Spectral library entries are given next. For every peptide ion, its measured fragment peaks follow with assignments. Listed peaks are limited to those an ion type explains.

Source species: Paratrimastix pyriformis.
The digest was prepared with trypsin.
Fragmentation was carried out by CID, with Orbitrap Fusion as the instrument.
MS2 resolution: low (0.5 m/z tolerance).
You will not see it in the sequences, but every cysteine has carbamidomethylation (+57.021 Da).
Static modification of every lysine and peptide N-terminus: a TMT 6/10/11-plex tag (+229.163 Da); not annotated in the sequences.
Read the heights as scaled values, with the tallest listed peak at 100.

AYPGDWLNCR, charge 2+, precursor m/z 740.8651
273.3	7	a1
301.3	23	b1
318.2	2	y2-NH3
436.3	12	a2
449.2	3	y3
464.3	41	b2
562.2	3	y4
590.7	3	y9(2+)
733.3	99	b5
734.5	5	b5 M+1
748.4	100	y5
919.4	9	b6
1017.6	63	y8
1032.5	11	b7
1146.7	6	b8
1180.5	20	y9
Assignment confidence: 99%